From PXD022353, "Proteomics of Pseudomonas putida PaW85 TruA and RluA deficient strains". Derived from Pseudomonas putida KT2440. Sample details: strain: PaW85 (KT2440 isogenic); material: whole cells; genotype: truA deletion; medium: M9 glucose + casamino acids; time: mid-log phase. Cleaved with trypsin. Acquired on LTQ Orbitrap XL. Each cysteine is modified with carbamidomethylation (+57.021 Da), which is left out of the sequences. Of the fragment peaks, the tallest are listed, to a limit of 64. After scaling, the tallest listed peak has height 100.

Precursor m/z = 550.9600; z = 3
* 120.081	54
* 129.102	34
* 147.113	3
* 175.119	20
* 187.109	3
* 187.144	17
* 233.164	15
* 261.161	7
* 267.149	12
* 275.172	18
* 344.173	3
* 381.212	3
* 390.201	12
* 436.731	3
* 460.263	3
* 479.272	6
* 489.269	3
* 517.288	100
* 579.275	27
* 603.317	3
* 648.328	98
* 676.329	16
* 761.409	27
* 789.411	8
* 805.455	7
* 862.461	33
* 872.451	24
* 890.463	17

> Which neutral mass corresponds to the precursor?
1649.858 Da = 3 × (m/z − 1.00728).

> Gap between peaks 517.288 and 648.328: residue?
The two peaks differ by 131.040; this matches methionine (M), residue mass 131.040.

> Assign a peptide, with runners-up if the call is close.
1. ATKYDPLTIMGVWR: firm

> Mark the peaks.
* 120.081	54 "?"
* 129.102	34 "?"
* 147.113	3 "?"
* 175.119	20 "y(1)"
* 187.109	3 "?"
* 187.144	17 "?"
* 233.164	15 "?"
* 261.161	7 "?"
* 267.149	12 "?"
* 275.172	18 "?"
* 344.173	3 "y(2)-NH3"
* 381.212	3 "y(6)(2+)"
* 390.201	12 "?"
* 436.731	3 "b(8)-H2O(2+)"
* 460.263	3 "y(3)"
* 479.272	6 "y(8)-H2O(2+)"
* 489.269	3 "?"
* 517.288	100 "y(4)"
* 579.275	27 "b(5)"
* 603.317	3 "?"
* 648.328	98 "y(5)"
* 676.329	16 "b(6)"
* 761.409	27 "y(6)"
* 789.411	8 "b(7)"
* 805.455	7 "?"
* 862.461	33 "y(7)"
* 872.451	24 "b(8)-H2O"
* 890.463	17 "b(8)"

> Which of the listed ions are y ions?
y1, y3, y4, y5, y6 and y7.

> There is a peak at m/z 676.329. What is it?
For m/z 676.329, the assignment is b(6): the first 6 residues (ATKYDP), charge 1+.